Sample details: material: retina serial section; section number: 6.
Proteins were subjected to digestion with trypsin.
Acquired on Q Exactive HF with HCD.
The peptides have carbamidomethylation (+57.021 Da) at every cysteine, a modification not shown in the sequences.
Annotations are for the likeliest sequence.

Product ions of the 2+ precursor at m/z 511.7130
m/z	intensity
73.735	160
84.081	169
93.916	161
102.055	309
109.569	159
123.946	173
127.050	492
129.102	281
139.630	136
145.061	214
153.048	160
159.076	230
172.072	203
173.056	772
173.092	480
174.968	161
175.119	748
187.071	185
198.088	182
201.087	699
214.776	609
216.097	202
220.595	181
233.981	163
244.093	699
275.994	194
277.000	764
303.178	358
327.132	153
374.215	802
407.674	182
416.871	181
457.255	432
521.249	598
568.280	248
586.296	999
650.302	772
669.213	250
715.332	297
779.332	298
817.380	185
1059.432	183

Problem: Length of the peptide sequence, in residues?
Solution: 9 residues in total.

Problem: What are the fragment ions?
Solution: 175.119 [y1] | 303.178 [y2] | 374.215 [y3] | 521.249 [y4] | 650.302 [y5] | 779.332 [y6] | 173.056 [b2] | 244.093 [b3] | 457.255 [y4-CH4SO] | 586.296 [y5-CH4SO] | 715.332 [y6-CH4SO] | 145.061 [a2] | 216.097 [a3] | 102.055 [Imm-E]

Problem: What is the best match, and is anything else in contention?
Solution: GDAEEM(ox)AQR (99%)